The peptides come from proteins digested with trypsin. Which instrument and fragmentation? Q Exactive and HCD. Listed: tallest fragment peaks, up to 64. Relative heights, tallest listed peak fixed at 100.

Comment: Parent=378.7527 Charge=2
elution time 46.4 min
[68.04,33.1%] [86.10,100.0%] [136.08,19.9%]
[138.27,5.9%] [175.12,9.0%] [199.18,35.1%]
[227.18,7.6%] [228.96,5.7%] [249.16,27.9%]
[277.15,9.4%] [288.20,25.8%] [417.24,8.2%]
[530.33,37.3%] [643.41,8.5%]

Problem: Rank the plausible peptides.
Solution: ILLNVGK
Probability: 98%

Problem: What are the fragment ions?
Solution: 86.10 = imm L/I; 199.18 = a2; 227.18 = b2; 417.24 = y4; 530.33 = y5; 643.41 = y6

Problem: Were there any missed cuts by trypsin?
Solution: None.

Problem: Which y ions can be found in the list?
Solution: y4, y5 and y6.

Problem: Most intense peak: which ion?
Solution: m/z 86.10 corresponds to imm L/I, i.e. the immonium ion of leucine or isoleucine.